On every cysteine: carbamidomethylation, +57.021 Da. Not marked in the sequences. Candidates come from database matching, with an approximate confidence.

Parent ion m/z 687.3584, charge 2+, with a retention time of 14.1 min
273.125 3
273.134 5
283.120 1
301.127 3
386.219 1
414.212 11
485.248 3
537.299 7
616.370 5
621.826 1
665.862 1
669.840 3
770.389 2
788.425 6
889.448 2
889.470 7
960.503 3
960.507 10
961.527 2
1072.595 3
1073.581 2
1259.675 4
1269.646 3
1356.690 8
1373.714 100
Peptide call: NWLATGDKEALR
Estimated probability: 0.99
PTMs: none; Formula: C60H96N18O19; Monoisotopic mass: 1372.7099 Da; Bond coverage: 6 of 11; Protein: Prephenate dehydrogenase (Amuc_0337, B2UMX0); Location: 268-279; Protein's organism: Akkermansia muciniphila; Precursor neutral mass: 1372.702 Da; Order not shown by the fragments: G6-D7, K8-R12
Interpreted peaks: 273.134 [a2] | 283.120 [b2-H2O] | 301.127 [b2] | 386.219 [a3] | 414.212 [b3] | 485.248 [b4] | 537.299 [y10 2+] | 616.370 [y5] | 621.826 [y11-NH3 2+] | 788.425 [y7] | 889.470 [y8] | 960.507 [y9] | 1073.581 [y10] | 1259.675 [y11] | 1373.714 [precursor]

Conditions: Material from Akkermansia muciniphila ATCC BAA-835 was analysed. Recorded for this sample: strain: ATCC BAA-835; treatment: monoculture; medium: BHI base medium; material: cell pellet; time: 24 h. Protein digestion was performed with trypsin. Run on timsTOF Pro.